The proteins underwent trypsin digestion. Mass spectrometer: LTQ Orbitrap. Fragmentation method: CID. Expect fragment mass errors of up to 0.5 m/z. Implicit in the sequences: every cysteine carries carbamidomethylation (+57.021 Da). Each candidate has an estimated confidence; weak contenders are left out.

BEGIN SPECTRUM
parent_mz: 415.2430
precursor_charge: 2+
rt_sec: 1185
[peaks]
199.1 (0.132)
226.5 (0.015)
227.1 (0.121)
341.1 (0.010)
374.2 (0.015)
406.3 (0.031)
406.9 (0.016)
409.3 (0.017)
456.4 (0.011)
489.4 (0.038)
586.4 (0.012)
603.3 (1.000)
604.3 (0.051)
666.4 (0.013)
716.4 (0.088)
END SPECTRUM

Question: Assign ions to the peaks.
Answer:
374.2  y3 +NLK
489.4  y4 +D
603.3  y5 +N
716.4  y6 +L
227.1  b2 +LL
199.1  a2
406.3  p-H2O++
604.3  y5 isotope

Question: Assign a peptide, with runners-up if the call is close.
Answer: LLNDNLK
Assignment confidence: high

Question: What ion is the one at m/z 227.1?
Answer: What appears at m/z 227.1 is b2, namely the first 2 residues (LL), charge 1+.

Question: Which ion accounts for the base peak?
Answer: The ion at m/z 603.3 is y5, corresponding to the last 5 residues (NDNLK), charge 1+.

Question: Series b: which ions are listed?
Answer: b2.